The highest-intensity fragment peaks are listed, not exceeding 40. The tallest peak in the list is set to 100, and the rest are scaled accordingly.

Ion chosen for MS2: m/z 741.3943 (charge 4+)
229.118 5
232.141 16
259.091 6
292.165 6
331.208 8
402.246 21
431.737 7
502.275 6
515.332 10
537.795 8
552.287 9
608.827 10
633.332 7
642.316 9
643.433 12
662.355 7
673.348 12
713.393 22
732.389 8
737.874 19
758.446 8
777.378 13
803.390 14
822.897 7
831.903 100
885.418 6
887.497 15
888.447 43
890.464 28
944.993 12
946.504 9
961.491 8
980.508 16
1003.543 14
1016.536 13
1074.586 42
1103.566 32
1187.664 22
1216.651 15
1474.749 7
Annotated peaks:
m/z 232.141: y(2)+
m/z 331.208: y(3)+
m/z 402.246: y(4)+
m/z 515.332: y(5)+
m/z 643.433: y(6)+
m/z 758.446: y(7)+
m/z 887.497: y(8)+
m/z 1016.536: y(9)+
m/z 1103.566: y(10)+
m/z 552.287: y(10)++
m/z 1216.651: y(11)+
m/z 608.827: y(11)++
m/z 673.348: y(12)++
m/z 1474.749: y(13)+
m/z 737.874: y(13)++
m/z 803.390: y(14)++
m/z 831.903: y(15)++
m/z 888.447: y(16)++
m/z 944.993: y(17)++
m/z 980.508: y(18)++
m/z 292.165: b(2)+
m/z 662.355: b(5)+
m/z 777.378: b(6)+
m/z 890.464: b(7)+
m/z 1003.543: b(8)+
m/z 502.275: b(8)++
m/z 1074.586: b(9)+
m/z 537.795: b(9)++
m/z 1187.664: b(10)+
m/z 822.897: y(15)-H2O++
m/z 229.118: internal DI
m/z 259.091: internal EE
Leading candidate: YKELQDIIAILGMEELSEEDKLAVGR, near certain, 99%
Modifications: none
Formula: C130H216N32O44S
Precursor error: +3.8 ppm
Matched intensity: 88%
Bonds covered: 21 of 25
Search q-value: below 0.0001
Precursor neutral mass: 2961.548 Da

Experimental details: organism=Maribacter sp. MAR_2009_72. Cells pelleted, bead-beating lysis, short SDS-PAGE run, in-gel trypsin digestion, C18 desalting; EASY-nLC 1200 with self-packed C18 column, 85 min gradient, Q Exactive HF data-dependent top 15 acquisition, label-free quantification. Sample conditions: strain: MAR_2009_72 (DSM 29384); material: cells; medium: HaHa_100V with 0.3 g/L casamino acids; treatment: galactose; dose: 2 g/L; time: harvest at OD600 0.25. Proteolysis: trypsin. Note that the data were acquired on Q Exactive HF with HCD fragmentation.